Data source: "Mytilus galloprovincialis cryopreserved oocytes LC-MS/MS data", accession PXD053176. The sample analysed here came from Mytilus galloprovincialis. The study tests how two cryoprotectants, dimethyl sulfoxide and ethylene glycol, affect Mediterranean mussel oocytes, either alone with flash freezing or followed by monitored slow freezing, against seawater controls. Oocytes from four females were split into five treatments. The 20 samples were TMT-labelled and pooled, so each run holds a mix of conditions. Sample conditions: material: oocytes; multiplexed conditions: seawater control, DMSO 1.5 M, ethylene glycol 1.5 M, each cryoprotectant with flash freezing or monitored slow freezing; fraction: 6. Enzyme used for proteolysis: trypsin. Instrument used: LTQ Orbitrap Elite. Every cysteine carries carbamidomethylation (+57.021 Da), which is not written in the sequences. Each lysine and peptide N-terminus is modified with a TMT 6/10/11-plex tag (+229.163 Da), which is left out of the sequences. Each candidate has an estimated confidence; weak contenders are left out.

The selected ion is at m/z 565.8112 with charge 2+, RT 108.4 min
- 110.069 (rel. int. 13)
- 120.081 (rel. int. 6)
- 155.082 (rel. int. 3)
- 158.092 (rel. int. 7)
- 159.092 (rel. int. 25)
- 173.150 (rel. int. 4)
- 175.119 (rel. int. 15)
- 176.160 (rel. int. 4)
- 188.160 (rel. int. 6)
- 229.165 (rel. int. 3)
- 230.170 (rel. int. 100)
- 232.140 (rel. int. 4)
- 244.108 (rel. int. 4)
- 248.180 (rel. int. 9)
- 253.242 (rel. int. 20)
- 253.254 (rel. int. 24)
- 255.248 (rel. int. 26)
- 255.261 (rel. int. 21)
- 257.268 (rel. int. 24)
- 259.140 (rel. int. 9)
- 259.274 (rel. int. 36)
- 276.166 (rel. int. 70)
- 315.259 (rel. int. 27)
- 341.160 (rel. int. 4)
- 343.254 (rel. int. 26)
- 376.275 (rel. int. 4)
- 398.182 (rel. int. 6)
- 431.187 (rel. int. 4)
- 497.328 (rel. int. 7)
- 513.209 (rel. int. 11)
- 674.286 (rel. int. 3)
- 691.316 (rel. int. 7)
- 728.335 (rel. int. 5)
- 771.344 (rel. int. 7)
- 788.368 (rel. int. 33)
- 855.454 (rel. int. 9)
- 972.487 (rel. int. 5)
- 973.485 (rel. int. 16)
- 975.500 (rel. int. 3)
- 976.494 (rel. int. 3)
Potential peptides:
1. IPGWGDTR [almost certain, 99%]
Modified residues: only the fixed ones
Precursor mass error: -0.4 ppm
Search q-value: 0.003
Measured neutral mass: 1129.608 Da
Peak labels:
- 110.069 (rel. int. 13) [n/a]
- 120.081 (rel. int. 6) [n/a]
- 155.082 (rel. int. 3) [int(PG)]
- 158.092 (rel. int. 7) [y1-NH3]
- 159.092 (rel. int. 25) [imm W]
- 173.150 (rel. int. 4) [n/a]
- 175.119 (rel. int. 15) [y1]
- 176.160 (rel. int. 4) [n/a]
- 188.160 (rel. int. 6) [n/a]
- 229.165 (rel. int. 3) [n/a]
- 230.170 (rel. int. 100) [tag ion]
- 232.140 (rel. int. 4) [n/a]
- 244.108 (rel. int. 4) [int(GW)]
- 248.180 (rel. int. 9) [n/a]
- 253.242 (rel. int. 20) [n/a]
- 253.254 (rel. int. 24) [n/a]
- 255.248 (rel. int. 26) [n/a]
- 255.261 (rel. int. 21) [n/a]
- 257.268 (rel. int. 24) [n/a]
- 259.140 (rel. int. 9) [y2-NH3]
- 259.274 (rel. int. 36) [n/a]
- 276.166 (rel. int. 70) [y2]
- 315.259 (rel. int. 27) [a1]
- 341.160 (rel. int. 4) [int(PGW)]
- 343.254 (rel. int. 26) [b1]
- 376.275 (rel. int. 4) [n/a]
- 398.182 (rel. int. 6) [int(PGWG)]
- 431.187 (rel. int. 4) [y4-NH3]
- 497.328 (rel. int. 7) [b3]
- 513.209 (rel. int. 11) [int(PGWGD)]
- 674.286 (rel. int. 3) [y6-NH3]
- 691.316 (rel. int. 7) [y6]
- 728.335 (rel. int. 5) [n/a]
- 771.344 (rel. int. 7) [y7-NH3]
- 788.368 (rel. int. 33) [y7]
- 855.454 (rel. int. 9) [b6]
- 972.487 (rel. int. 5) [n/a]
- 973.485 (rel. int. 16) [n/a]
- 975.500 (rel. int. 3) [n/a]
- 976.494 (rel. int. 3) [n/a]